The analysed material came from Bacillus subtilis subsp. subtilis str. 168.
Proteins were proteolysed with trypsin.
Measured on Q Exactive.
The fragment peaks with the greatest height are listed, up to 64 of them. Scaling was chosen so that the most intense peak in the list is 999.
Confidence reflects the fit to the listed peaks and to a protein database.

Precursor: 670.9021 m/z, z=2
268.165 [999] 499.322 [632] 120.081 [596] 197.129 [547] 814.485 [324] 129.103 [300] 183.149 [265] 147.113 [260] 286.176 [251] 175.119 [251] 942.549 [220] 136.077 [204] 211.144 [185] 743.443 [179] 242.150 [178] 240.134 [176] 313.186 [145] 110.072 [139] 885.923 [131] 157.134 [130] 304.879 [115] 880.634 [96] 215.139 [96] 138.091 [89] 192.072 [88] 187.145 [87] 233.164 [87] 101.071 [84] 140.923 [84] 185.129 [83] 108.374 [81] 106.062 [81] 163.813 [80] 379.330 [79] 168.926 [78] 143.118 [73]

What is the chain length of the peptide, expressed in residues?
13 residues long.

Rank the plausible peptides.
ITALQAMLPAALK
Probability correct: 99%

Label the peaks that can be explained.
mz,ion
101.071,Q immonium
129.103,y1-H2O
147.113,y1
157.134,internal AL-CO
183.149,internal LP-CO
185.129,internal AL
187.145,a2
197.129,b2-H2O
211.144,internal LP
215.139,b2
240.134,internal PAA
242.150,internal LQ
268.165,b3-H2O
286.176,b3
313.186,internal ALQ
499.322,y5
743.443,y7
814.485,y8
942.549,y9

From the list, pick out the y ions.
y1, y5, y7, y8 and y9.

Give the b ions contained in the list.
b2 and b3.